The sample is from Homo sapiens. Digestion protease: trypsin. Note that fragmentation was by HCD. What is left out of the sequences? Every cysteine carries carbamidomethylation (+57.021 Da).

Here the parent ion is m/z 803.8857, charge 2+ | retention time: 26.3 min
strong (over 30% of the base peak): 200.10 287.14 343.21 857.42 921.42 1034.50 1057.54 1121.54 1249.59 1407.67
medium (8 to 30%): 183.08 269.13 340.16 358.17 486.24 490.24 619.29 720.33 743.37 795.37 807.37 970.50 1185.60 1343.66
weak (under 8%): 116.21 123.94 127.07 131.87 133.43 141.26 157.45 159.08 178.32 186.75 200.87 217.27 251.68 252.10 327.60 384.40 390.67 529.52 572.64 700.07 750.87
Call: AQSAQSINSTEM[Oxidation]PAR
Chance of being right: 99%
Elemental formula: C63H107N21O26S | Error: +9.4 ppm | Matched intensity: 85% | Cleavages seen: 11 of 14 | Protein match: LON peptidase N-terminal domain and RING finger protein 1 (LONRF1, Q17RB8) | Order not shown by the fragments: A1-Q2, P13-R15
Peak annotations: 159.08 is int. SA, 183.08 is b2-NH3, 200.10 is b2, 269.13 is b3-H2O, 287.14 is b3, 340.16 is b4-H2O, 343.21 is y3, 358.17 is b4, 486.24 is b5, 490.24 is y4, 619.29 is y5, 720.33 is y6, 743.37 is y7-CH4SO, 795.37 is prec-NH3^2+, 807.37 is y7, 857.42 is y8-CH4SO, 921.42 is y8, 970.50 is y9-CH4SO, 1034.50 is y9, 1057.54 is y10-CH4SO, 1121.54 is y10, 1185.60 is y11-CH4SO, 1249.59 is y11, 1407.67 is y13